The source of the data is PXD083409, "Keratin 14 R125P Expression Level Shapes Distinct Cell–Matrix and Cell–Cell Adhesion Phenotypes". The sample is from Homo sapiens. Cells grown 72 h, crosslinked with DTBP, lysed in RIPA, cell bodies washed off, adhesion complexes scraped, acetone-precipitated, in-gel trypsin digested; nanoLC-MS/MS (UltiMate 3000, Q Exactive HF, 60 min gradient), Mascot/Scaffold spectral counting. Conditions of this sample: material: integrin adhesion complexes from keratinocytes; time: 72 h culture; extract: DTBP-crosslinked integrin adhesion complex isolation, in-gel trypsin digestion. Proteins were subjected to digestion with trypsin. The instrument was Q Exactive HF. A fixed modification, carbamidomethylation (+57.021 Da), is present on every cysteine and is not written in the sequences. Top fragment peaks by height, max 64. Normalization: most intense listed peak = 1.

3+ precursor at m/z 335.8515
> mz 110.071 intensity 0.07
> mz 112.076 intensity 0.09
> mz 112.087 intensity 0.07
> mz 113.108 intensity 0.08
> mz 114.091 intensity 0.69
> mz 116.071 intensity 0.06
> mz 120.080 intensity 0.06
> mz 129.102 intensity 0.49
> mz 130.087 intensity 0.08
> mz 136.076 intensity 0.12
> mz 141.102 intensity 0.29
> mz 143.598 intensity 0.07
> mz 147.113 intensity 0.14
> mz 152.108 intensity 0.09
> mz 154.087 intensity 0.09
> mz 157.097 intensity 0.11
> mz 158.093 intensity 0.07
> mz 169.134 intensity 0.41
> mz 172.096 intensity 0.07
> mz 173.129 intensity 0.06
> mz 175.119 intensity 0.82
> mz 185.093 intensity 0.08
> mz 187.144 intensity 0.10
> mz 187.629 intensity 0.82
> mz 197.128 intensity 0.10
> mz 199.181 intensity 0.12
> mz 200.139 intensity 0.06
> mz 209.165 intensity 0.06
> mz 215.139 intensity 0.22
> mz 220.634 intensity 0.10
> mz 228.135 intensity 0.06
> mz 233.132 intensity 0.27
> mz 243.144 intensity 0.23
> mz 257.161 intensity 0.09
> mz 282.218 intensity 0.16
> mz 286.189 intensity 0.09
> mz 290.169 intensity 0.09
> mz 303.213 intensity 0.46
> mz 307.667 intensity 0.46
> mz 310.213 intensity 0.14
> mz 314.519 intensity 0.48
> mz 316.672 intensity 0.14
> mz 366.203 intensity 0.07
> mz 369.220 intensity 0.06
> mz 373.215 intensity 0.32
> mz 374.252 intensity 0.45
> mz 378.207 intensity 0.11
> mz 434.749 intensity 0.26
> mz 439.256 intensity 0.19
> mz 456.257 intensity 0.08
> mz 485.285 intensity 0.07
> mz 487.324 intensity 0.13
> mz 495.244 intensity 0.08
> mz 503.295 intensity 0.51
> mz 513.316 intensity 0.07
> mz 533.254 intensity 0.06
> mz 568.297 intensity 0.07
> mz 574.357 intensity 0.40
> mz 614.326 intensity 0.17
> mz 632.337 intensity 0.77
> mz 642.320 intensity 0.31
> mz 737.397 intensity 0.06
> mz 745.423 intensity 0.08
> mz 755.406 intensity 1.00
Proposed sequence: M(ox)IIEEAKR [secure]
Modified residues: oxidation on M1
Theoretical neutral mass: 1004.5325 Da
Error: +0.2 ppm
Matched intensity: 51%
Neutral mass: 1004.533 Da
Stretches of unproven order: M1-I2
Peak assignments:
y3++	187.63
y1	175.12
y5	632.34
y4	503.30
precursor-CH4SO+++	314.52
y5-H2O++	307.67
y2	303.21
y3	374.25
y6++	373.22
a2	233.13
y4-H2O++	243.14
b4-CH4SO	439.26
y5-H2O	614.33
y5++	316.67
b3-CH4SO	310.21
b2-CH4SO	197.13
y2++	152.11
y2-NH3	286.19
y6	745.42
b5-CH4SO	568.30
y4-H2O	485.29
imm R-NH3	112.09
y1-NH3	158.09
y2-NH3++	143.60
int AK	200.14